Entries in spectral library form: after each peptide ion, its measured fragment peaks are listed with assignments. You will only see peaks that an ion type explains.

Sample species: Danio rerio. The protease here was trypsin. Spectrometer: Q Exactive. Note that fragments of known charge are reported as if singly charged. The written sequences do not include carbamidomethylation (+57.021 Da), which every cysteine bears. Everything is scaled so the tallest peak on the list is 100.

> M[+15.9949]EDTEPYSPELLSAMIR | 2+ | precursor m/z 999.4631
136.076 | 4 imm(Y);
175.119 | 5 y1;
185.092 | 2 int. SP;
213.087 | 3 b2-64;
217.082 | 2 int. DT;
233.128 | 2 int. PY-28;
249.089 | 5 a2;
259.074 | 6 b2-18;
261.123 | 2 int. PY;
277.085 | 17 b2;
288.203 | 2 y2;
328.115 | 5 b3-64;
348.155 | 3 int. PYS;
374.104 | 2 b3-18;
392.111 | 14 b3;
419.242 | 2 y3;
429.160 | 2 b4-64;
475.148 | 15 b4-18;
493.159 | 11 b4;
558.201 | 3 b5-64;
577.310 | 6 y5;
594.203 | 3 a5;
604.190 | 10 b5-18;
622.202 | 8 b5;
690.394 | 3 y6;
803.482 | 4 y7;
1029.574 | 33 y9;
1116.605 | 17 y10;
1279.671 | 5 y11;
1376.721 | 100 y12;
1505.758 | 9 y13
Est. probability: 99%

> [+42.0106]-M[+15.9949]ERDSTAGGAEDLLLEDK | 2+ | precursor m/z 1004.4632
129.102 | 6 y1-18;
130.086 | 4 y1-17;
147.113 | 8 y1;
190.053 | 2 b1;
244.129 | 1 y2-18;
262.140 | 14 y2;
373.173 | 7 y3-18;
391.183 | 7 y3;
504.266 | 11 y4;
526.226 | 1 b4-64;
617.353 | 4 y5;
696.293 | 2 b13^2;
730.437 | 6 y6;
849.339 | 5 b7;
1034.423 | 5 b10;
1214.500 | 4 b12-64;
1278.491 | 3 b12;
1391.571 | 3 b13;
1504.657 | 6 b14;
2007.915 | 100 precursor
Est. probability: 99%

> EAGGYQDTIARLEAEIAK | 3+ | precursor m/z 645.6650
101.071 | 7 imm(Q);
102.055 | 13 a1;
129.102 | 27 y1-18;
130.086 | 13 y1-17;
136.076 | 100 imm(Y);
147.113 | 31 y1;
173.092 | 32 a2;
183.076 | 24 b2-18;
200.139 | 8 y2-18;
201.087 | 9 b2;
201.124 | 8 y2-17;
218.150 | 29 y2;
297.119 | 24 b4-18;
331.233 | 9 y3;
1000.577 | 9 y9;
1214.705 | 27 y11;
1329.737 | 62 y12;
1440.769 | 44 y13-17;
1457.792 | 79 y13;
1620.861 | 23 y14;
1677.873 | 16 y15;
1734.900 | 45 y16
Est. probability: 99%